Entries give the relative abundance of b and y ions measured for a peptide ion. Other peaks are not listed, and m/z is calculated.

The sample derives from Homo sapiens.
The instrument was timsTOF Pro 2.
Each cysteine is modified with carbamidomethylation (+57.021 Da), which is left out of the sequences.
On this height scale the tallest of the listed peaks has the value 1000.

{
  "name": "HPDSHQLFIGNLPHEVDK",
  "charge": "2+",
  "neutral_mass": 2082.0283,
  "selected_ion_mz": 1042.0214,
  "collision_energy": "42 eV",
  "ms2": {"235.119": [608, "b2"], "574.237": [473, "b5"], "702.295": [338, "b6"], "724.362": [270, "y6"], "815.379": [338, "b7"], "837.446": [541, "y7"], "1008.511": [1000, "y9"], "1132.553": [500, "b10"]}
}

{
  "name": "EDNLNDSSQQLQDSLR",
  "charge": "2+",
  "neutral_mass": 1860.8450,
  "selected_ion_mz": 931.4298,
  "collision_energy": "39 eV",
  "ms2": {"245.077": [475, "b2"], "288.203": [771, "y2"], "359.120": [574, "b3"], "375.235": [1000, "y3"], "472.204": [541, "b4"], "490.262": [623, "y4"], "586.247": [558, "b5"], "618.321": [705, "y5"], "701.274": [541, "b6"], "731.405": [443, "y6"], "788.306": [672, "b7"], "859.463": [394, "y7"], "987.522": [558, "y8"], "1131.455": [705, "b10"], "1161.586": [180, "y10"], "1276.613": [443, "y11"]}
}

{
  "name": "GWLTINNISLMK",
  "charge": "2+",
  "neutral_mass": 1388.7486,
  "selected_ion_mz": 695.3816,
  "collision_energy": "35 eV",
  "ms2": {"244.108": [347, "b2"], "357.192": [1000, "b3"], "391.237": [275, "y3"], "458.240": [857, "b4"], "478.269": [245, "y4"], "571.324": [265, "b5"], "591.353": [745, "y5"], "705.396": [459, "y6"], "819.439": [684, "y7"], "912.494": [102, "b8"], "932.523": [439, "y8"], "1033.571": [521, "y9"], "1146.655": [122, "y10"]}
}

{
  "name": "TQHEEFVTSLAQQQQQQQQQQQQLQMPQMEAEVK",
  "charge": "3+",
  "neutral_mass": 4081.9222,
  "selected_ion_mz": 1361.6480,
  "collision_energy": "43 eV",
  "ms2": {"367.172": [548, "b3"], "446.261": [262, "y4"], "575.304": [952, "y5"], "772.326": [262, "b6"], "871.394": [238, "b7"], "931.455": [310, "y8"], "1036.499": [857, "y17++"], "1062.496": [976, "y9"], "1134.536": [1000, "b19++"], "1190.554": [690, "y10"]}
}

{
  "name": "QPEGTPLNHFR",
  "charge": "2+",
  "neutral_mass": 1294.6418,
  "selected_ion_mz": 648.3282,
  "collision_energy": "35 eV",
  "ms2": {"322.187": [151, "y2"], "459.246": [259, "y3"], "513.230": [135, "b5"], "573.289": [355, "y4"], "686.373": [247, "y5"], "783.426": [1000, "y6"], "884.474": [42, "y7"], "941.495": [139, "y8"], "1070.538": [39, "y9"], "1121.537": [77, "b10"], "1167.591": [54, "y10"]}
}

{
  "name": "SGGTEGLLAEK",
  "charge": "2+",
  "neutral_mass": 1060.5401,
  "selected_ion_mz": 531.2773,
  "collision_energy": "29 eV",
  "ms2": {"202.082": [89, "b3"], "276.155": [95, "y2"], "303.130": [208, "b4"], "347.193": [391, "y3"], "432.173": [43, "b5"], "460.277": [453, "y4"], "489.194": [107, "b6"], "573.361": [220, "y5"], "602.278": [125, "b7"], "630.382": [1000, "y6"], "715.362": [43, "b8"], "759.425": [512, "y7"], "786.399": [49, "b9"], "860.472": [257, "y8"], "917.494": [284, "y9"], "974.515": [148, "y10"]}
}

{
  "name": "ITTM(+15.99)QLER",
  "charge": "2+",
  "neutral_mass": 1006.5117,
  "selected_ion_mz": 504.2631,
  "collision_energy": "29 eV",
  "ms2": {"215.139": [806, "b2"], "304.162": [245, "y2"], "417.246": [326, "y3"], "545.304": [735, "y4"], "692.340": [1000, "y5"], "704.365": [102, "b6"], "793.387": [745, "y6"], "894.435": [602, "y7"]}
}

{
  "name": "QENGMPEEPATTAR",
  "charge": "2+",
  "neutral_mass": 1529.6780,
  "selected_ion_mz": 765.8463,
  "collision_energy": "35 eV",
  "ms2": {"258.108": [1000, "b2"], "372.151": [776, "b3"], "429.173": [487, "b4"], "448.251": [276, "y4"], "560.213": [342, "b5"], "616.341": [776, "y6"], "657.266": [290, "b6"], "745.384": [303, "y7"], "874.427": [697, "y8"], "915.351": [619, "b8"], "971.479": [645, "y9"], "1159.541": [540, "y11"]}
}